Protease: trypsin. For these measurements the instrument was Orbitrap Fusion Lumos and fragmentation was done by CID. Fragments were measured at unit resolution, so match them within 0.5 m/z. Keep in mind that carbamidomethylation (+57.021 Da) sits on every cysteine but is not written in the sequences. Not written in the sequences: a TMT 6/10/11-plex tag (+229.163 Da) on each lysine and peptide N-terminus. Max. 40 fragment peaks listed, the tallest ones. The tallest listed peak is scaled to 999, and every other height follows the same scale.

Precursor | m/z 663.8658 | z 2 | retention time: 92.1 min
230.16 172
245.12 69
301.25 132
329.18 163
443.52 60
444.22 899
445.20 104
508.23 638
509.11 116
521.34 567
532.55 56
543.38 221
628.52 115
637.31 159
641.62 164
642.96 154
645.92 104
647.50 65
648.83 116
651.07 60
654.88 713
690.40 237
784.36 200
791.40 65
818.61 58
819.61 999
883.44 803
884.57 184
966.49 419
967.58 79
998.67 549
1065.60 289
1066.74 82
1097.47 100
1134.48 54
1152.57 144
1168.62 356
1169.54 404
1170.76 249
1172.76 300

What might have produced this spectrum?
VDVFEFVSR [very strong, 99%]

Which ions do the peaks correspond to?
b5 (819.61); b2 (444.22); y7 (883.44); precursor-18(2+) (654.88); y4 (508.23); y8 (998.67); b6 (966.49); b7 (1065.60); b4 (690.40); b3 (543.38); y6 (784.36); y7 isotope (884.57); b1 (329.18); y5 (637.31); b8 (1152.57); a1 (301.25); y4 isotope (509.11); b2 isotope (445.20); b7 isotope (1066.74); b6 isotope (967.58); y2-17 (245.12); a5 (791.40); b8-18 (1134.48)

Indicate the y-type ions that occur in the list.
y4, y5, y6, y7 and y8.

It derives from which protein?
Receptor-type tyrosine-protein phosphatase epsilon (PTPRE, P23469), residues 361 to 369.

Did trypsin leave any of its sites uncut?
Count: 0.